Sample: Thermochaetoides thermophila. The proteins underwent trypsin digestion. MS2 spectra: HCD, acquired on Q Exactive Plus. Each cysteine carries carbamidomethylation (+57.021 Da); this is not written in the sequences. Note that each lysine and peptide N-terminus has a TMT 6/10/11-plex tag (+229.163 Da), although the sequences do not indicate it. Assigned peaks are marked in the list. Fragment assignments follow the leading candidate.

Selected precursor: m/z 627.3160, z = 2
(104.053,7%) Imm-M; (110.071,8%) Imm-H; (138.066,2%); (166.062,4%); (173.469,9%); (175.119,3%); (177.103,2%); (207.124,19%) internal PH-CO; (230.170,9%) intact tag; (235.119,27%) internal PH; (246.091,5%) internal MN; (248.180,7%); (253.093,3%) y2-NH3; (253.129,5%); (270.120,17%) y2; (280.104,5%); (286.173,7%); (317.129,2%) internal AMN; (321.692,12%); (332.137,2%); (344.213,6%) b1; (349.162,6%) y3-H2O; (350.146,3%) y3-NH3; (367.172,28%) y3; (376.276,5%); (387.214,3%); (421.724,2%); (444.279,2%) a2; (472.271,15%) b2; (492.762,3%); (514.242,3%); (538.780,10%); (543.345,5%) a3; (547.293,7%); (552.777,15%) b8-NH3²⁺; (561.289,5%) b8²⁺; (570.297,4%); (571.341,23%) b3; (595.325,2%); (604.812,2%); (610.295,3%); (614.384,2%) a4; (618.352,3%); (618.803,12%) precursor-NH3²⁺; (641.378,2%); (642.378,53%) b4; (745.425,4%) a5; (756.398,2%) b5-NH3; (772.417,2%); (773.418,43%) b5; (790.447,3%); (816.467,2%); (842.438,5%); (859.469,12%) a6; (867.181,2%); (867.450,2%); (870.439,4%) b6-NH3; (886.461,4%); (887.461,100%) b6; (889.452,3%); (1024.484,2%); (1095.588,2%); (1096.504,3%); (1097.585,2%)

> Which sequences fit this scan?
NQVAMNPHN - 0.99

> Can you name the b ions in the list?
b1, b2, b3, b4, b5, b6 and b8.

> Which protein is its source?
Heat shock protein 70-like protein (CTHT_0007430, G0RYP6, Chaetomium thermophilum), residues 55 to 63.

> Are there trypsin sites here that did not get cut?
Missed sites: 0.